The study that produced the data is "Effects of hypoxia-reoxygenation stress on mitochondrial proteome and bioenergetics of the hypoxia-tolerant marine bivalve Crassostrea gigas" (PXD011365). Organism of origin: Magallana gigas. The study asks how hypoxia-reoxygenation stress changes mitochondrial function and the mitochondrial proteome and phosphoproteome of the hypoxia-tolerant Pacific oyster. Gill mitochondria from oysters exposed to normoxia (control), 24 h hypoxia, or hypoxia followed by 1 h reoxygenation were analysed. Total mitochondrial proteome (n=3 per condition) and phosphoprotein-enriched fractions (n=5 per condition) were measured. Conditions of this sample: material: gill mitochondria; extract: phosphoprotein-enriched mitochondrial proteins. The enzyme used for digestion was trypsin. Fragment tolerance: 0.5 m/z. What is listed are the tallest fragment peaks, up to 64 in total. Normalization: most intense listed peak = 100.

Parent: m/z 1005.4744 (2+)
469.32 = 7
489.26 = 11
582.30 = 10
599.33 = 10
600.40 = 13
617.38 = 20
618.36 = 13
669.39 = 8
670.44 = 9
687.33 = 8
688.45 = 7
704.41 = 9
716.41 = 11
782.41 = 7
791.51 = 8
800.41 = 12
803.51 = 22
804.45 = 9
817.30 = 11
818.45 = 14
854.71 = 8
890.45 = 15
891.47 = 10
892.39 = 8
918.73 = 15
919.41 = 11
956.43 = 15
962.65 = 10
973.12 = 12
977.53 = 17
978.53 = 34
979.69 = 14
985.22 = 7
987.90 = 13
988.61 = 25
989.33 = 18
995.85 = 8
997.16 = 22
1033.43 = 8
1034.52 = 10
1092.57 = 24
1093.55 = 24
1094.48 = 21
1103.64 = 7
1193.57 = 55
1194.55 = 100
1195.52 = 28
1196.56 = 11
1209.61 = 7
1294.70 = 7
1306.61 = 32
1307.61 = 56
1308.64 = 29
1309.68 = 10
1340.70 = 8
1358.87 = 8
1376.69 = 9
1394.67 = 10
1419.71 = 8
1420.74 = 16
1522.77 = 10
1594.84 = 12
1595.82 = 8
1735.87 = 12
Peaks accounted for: none
Likeliest peptide: not identified